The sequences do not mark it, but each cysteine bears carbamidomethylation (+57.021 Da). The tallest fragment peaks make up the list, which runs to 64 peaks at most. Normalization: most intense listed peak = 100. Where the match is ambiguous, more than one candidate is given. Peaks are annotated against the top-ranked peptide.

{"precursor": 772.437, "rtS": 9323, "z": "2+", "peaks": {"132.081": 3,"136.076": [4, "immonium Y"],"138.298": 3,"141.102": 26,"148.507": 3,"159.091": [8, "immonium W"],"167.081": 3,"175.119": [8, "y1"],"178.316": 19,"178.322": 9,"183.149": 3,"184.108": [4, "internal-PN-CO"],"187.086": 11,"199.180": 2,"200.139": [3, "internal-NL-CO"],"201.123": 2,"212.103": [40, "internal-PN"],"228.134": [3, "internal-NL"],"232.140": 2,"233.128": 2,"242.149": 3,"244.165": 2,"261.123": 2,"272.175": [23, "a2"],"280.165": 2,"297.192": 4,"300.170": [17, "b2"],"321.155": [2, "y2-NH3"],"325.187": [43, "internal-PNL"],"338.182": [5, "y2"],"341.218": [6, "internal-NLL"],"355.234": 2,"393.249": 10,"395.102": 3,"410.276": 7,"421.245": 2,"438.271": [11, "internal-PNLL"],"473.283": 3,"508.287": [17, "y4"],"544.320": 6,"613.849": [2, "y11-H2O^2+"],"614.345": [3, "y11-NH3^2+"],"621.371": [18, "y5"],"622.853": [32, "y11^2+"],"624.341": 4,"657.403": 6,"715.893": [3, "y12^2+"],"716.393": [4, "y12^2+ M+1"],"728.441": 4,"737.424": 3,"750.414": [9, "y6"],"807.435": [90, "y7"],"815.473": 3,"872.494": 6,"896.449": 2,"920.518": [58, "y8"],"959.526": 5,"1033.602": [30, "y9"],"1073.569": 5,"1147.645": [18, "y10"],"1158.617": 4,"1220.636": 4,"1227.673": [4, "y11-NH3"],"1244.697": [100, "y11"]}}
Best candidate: LWPNLLGEIGIYR - toss-up / IWPNLLGEIGIYR - toss-up
The I/L forms fit the peaks equally well.
Observed mass: 1542.859 Da
Apparently also in the isolation window: TSPYFFNAGLFNSGSALAQLGR/3 at m/z 773.39, with 232.14: y2 | 473.28: y4 | 544.32: y5 | 657.40: y6 | 728.44: y7 | 815.47: y8 | 872.49: y9 | 959.53: y10 | 1073.57: y11 | 1220.64: y12

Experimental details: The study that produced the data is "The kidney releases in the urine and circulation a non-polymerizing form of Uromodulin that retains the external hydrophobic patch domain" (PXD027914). The sample: organism: Homo sapiens; method: Orbitrap Fusion Lumos, trypsin digest, EThcD. The protease here was trypsin. These are HCD spectra.